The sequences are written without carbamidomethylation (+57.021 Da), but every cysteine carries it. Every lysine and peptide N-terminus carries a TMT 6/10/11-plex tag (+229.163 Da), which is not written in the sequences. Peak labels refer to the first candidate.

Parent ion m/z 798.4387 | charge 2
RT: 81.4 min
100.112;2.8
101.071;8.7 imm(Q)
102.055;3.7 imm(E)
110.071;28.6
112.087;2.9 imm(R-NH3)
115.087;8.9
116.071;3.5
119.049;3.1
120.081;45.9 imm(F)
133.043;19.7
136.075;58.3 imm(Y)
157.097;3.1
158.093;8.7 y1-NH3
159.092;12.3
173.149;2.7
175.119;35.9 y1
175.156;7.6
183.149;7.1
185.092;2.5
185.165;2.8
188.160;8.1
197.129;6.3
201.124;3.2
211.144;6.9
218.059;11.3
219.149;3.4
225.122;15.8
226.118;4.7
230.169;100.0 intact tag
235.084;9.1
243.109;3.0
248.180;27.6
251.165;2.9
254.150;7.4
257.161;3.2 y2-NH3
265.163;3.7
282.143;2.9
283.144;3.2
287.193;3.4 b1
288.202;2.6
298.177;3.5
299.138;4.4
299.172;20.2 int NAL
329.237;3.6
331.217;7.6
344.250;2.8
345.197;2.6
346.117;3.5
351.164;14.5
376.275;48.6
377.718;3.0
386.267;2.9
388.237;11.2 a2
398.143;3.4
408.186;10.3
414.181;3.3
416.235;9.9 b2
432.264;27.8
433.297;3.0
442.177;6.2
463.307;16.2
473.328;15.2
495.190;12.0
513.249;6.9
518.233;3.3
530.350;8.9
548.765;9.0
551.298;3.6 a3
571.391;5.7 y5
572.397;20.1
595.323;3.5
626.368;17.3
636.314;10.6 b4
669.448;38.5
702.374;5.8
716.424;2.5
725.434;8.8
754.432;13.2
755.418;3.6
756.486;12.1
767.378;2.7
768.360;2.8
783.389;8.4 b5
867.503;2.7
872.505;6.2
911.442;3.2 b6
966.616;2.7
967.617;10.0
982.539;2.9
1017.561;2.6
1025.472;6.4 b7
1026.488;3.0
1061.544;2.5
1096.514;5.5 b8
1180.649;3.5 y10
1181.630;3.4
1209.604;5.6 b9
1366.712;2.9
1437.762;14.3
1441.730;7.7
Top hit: GEYGFQNALLVR
Estimated confidence: 0.45
Not ruled out: GEYGFQNALIVR (prob. 0.45)

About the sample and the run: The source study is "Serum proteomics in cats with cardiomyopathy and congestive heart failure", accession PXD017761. Sample: Felis catus. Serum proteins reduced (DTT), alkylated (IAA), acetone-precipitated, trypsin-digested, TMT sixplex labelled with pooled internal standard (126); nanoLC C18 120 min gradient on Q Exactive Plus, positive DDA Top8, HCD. Sample details: material: serum. Digest: trypsin.